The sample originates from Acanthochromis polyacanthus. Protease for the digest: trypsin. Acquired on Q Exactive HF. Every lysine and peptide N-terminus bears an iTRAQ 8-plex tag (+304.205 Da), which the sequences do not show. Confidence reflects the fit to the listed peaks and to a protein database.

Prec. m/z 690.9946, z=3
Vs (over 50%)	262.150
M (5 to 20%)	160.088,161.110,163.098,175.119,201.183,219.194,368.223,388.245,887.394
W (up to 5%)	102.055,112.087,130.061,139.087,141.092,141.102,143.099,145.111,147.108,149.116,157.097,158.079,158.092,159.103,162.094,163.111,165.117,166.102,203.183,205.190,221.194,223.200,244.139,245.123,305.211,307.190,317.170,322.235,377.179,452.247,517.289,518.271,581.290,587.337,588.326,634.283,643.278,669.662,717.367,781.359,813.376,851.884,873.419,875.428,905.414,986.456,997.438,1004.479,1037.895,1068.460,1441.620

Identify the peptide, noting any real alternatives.
- M(ox)EAESEAVGGRQEDSR - 99%

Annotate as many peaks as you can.
E immonium 102.06, R-NH3 immonium 112.09, int VG 157.10, y1-NH3 158.09, y1 175.12, y2-H2O 244.14, y2-NH3 245.12, y2 262.15, tag ion 305.21, y3 377.18, b1 452.25, b2-CH4SO 517.29, b2 581.29, b3-CH4SO 588.33, y5 634.28, parent-CH4SO+++ 669.66, b4-CH4SO 717.37, y8-NH3 887.39, b14++ 905.41, y9-NH3 986.46, b6 997.44, b7-CH4SO 1004.48

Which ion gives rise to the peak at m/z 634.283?
m/z 634.283 represents y5, namely the last 5 residues (QEDSR), charge 1+.

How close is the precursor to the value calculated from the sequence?
We calculate m/z 690.9936, so the error is +1.4 ppm.

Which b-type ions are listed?
b1, b2, b6 and b14.